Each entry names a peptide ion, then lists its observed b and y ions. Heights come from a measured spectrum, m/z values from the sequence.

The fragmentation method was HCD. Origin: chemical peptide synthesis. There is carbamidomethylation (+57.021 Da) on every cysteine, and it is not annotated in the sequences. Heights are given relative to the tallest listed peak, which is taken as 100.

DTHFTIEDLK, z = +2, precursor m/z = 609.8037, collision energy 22
147.113 13 y1
217.082 3 b2
260.197 83 y2
354.141 29 b3
375.224 7 y3
480.209 2 b8^2
501.209 15 b4
501.766 100 y8^2
504.266 4 y4
536.751 1 b9^2
552.290 55 y9^2
602.257 4 b5
617.350 4 y5
715.341 2 b6
718.398 14 y6
844.384 3 b7
865.467 17 y7
959.411 26 b8
1002.525 2 y8
1072.495 4 b9

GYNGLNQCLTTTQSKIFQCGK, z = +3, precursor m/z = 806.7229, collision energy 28
147.113 8 y1
204.134 9 y2
221.092 19 b2
335.135 10 b3
364.165 15 y3
392.156 17 b4
492.223 12 y4
505.241 8 b5
598.808 6 y10^2
619.283 8 b6
639.292 14 y5
649.332 12 y11^2
699.856 29 y12^2
752.376 20 y6
756.398 21 y13^2
836.413 66 y14^2
900.443 42 y15^2
957.464 100 y16^2
967.503 13 y8
1014.006 8 y17^2
1042.517 45 y18^2
1095.562 8 y9
1099.538 30 y19^2
1297.657 8 y11
1398.705 10 y12

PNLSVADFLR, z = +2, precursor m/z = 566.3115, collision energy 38
175.119 39 y1
212.103 100 b2
325.187 17 b3
435.271 53 y3
550.298 9 y4
621.336 38 y5
720.404 40 y6
807.436 71 y7
920.520 45 y8
1034.563 39 y9

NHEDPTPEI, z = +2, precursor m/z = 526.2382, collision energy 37
132.102 51 y1
252.109 95 b2
358.197 38 y3
381.152 36 b3
496.179 100 b4
694.279 55 b6

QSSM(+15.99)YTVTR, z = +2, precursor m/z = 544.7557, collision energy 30
175.119 19 y1
216.098 14 b2
276.167 28 y2
303.130 2 b3
375.235 29 y3
393.694 8 y6^2
437.210 6 y7^2
450.165 2 b4
476.283 69 y4
639.346 100 y5
786.381 16 y6
873.413 23 y7
960.445 14 y8

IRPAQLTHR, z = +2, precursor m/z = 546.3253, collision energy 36
175.119 52 y1
270.192 25 b2
312.178 4 y2
327.688 3 y5^2
411.733 22 y7^2
413.226 5 y3
489.783 4 y8^2
526.310 5 y4
566.341 4 b5
654.368 8 y5
679.425 4 b6
725.405 7 y6
780.473 10 b7
822.458 100 y7
917.532 15 b8

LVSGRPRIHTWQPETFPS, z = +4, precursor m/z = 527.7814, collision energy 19
203.103 100 y2
213.160 2 b2
350.171 2 y3
435.251 2 b11^3
477.937 13 b12^3
508.809 1 b9^2
510.288 5 b13^3
553.302 14 b14^3
559.333 1 b10^2
586.985 44 b15^3
636.008 9 b16^3
652.373 6 b11^2
677.314 3 y6
716.402 34 b12^2
829.450 10 b14^2
879.974 37 b15^2

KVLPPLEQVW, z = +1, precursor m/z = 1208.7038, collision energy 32
341.255 1 b3
438.307 2 b4
561.267 1 y4
648.444 5 b6
771.404 5 y6
868.456 100 y7
905.545 8 b8
981.540 7 y8
1004.614 14 b9

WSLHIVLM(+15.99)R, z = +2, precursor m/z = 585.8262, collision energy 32
175.119 63 y1
274.119 27 b2
392.729 100 y6^2
449.271 41 y7^2
492.787 40 y8^2
524.262 45 b4
534.307 69 y4
647.391 85 y5
784.450 40 y6
897.534 24 y7

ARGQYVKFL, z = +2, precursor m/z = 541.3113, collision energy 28
132.102 2 y1
228.146 2 b2
279.170 49 y2
285.167 1 b3
288.648 1 b5^2
338.182 2 b6^2
402.230 4 b7^2
407.265 16 y3
413.226 4 b4
475.764 100 b8^2
506.334 2 y4
576.289 20 b5
669.397 1 y5
675.357 92 b6
803.452 72 b7
854.477 1 y7
950.521 1 b8

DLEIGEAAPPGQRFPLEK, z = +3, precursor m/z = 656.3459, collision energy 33
147.113 8 y1
229.118 56 b2
276.155 4 y2
358.161 45 b3
471.245 2 b4
486.292 4 y4
528.266 1 b5
536.301 13 y9^2
584.827 100 y10^2
620.346 12 y11^2
633.361 1 y5
655.864 9 y12^2
720.386 5 y13^2
741.373 1 b14^2
748.896 29 y14^2
805.438 8 y15^2
869.960 4 y16^2
974.542 3 y8
1071.595 17 y9
1168.647 30 y10
1239.684 3 y11
1310.722 1 y12

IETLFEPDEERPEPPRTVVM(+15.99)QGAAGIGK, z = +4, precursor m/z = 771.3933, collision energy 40
147.113 26 y1
204.134 100 y2
243.134 83 b2
317.218 12 y3
344.182 31 b3
374.240 22 y4
445.277 12 y5
516.314 2 y6
573.336 5 y7
749.414 6 y15^2
784.065 6 y22^3
830.429 2 b7
848.429 3 y9
947.480 3 y26^3

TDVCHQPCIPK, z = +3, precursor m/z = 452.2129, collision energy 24
147.113 7 y1
217.082 38 b2
244.166 20 y2
307.670 7 y5^2
316.150 3 b3
357.250 1 y3
371.153 5 b6^2
440.229 20 y7^2
520.244 44 y8^2
569.778 100 y9^2
614.333 22 y5
627.292 63 y10^2
742.392 3 y6
879.451 3 y7

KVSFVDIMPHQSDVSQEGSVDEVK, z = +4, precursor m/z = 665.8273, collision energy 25
147.113 11 y1
228.171 2 b2
246.181 9 y2
338.679 2 y6^2
338.687 2 b6^2
367.190 3 y7^2
375.224 4 y3
460.749 3 b8^2
462.271 3 b4
490.251 25 y4
495.578 2 b13^3
495.741 12 y9^2
539.257 7 y10^2
557.612 14 b15^3
577.805 5 b10^2
589.319 17 y5
641.834 6 b11^2
662.314 12 y18^3
662.319 12 b18^3
676.351 34 y6
676.366 34 b6
733.373 100 y7
742.864 75 b13^2
789.451 14 b7
792.398 88 b14^2
835.914 35 b15^2
862.415 55 y8
899.943 24 b16^2
920.491 8 b8
964.465 7 b17^2
990.474 8 y9
1036.491 4 b19^2